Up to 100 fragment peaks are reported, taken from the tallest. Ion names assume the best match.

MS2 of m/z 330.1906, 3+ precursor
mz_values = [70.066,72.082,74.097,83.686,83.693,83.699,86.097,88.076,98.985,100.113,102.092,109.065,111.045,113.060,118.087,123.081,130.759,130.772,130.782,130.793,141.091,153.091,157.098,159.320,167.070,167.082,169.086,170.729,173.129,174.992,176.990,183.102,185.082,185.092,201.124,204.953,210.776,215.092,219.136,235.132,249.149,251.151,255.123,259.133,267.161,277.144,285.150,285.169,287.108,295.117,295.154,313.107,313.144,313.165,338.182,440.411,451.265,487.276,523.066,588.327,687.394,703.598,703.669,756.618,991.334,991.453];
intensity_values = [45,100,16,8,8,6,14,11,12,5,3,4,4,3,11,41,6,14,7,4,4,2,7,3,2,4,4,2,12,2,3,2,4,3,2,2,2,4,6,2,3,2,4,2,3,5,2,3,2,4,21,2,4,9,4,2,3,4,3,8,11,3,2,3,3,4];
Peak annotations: imm(P) = 70.07 | imm(V) = 72.08 | imm(L/I) = 86.10 | y1 = 118.09 | int PS-CO = 157.10 | int PS-H2O = 167.08 | a2 = 173.13 | int PS = 185.09 | b2 = 201.12 | int LH = 251.15 | b3 = 338.18 | b4 = 451.27 | int HLHV = 487.28 | b5 = 588.33 | b6 = 687.39
Proposed sequence: SLHLHVPSV (prob. 99%)
Modified residues: none; Calculated mass: 987.5502 Da; Precursor mass error: -0.2 ppm; Intensity explained: 45%; Backbone bonds with an ion: 6 of 8; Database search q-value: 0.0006; Protein: Mediator of RNA polymerase II transcription subunit 13 (MED13, Q9UHV7); Species: Homo sapiens; Precursor neutral mass: 987.550 Da

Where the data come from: Biological source: Homo sapiens. Sample conditions: material: leukemic blasts; clinical group: acute myeloid leukemia; extract: MHC class I peptides. No protease step here; the peptides were measured undigested. Spectra from Q Exactive HF.